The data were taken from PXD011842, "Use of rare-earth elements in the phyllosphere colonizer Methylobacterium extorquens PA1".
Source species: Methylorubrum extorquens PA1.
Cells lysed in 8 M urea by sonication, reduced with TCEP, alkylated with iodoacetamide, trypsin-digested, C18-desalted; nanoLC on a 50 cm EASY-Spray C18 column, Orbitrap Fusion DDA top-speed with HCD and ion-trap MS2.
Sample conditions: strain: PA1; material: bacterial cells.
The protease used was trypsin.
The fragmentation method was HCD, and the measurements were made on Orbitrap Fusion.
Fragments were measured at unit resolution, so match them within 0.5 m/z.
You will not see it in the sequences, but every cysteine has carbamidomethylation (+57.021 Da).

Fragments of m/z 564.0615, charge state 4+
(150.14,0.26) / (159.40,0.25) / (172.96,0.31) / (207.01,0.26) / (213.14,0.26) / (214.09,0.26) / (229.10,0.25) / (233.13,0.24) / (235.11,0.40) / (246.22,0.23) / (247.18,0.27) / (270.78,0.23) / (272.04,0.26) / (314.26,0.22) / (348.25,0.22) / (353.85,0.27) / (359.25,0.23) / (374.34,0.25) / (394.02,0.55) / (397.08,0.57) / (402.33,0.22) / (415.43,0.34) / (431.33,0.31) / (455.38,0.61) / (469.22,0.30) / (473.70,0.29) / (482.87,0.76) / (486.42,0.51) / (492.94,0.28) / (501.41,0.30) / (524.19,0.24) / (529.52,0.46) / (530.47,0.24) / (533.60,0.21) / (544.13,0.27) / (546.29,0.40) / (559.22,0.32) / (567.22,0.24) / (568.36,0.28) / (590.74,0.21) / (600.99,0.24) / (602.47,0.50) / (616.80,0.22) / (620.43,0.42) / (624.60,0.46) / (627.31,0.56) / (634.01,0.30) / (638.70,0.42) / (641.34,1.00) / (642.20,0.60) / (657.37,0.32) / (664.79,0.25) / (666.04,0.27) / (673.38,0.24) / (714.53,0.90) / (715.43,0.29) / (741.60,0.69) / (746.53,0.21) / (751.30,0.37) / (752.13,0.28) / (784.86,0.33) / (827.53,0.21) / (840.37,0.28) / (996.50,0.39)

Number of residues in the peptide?
Peptide length = 21 residues.

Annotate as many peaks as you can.
314.26 (y6++); 397.08 (b4); 402.33 (y3); 482.87 (y9++); 544.13 (b5); 590.74 (y11++); 627.31 (y6); 641.34 (y12++); 657.37 (b6); 741.60 (y14++); 827.53 (y8)

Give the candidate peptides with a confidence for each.
ILGLFLDSITTDHISPAGNIR
Confidence: near certain, 99%

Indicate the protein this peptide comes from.
Aconitate hydratase (acnA, A0A2N9AR27), residues 666 to 686; it is shared, with other genes numbering 1.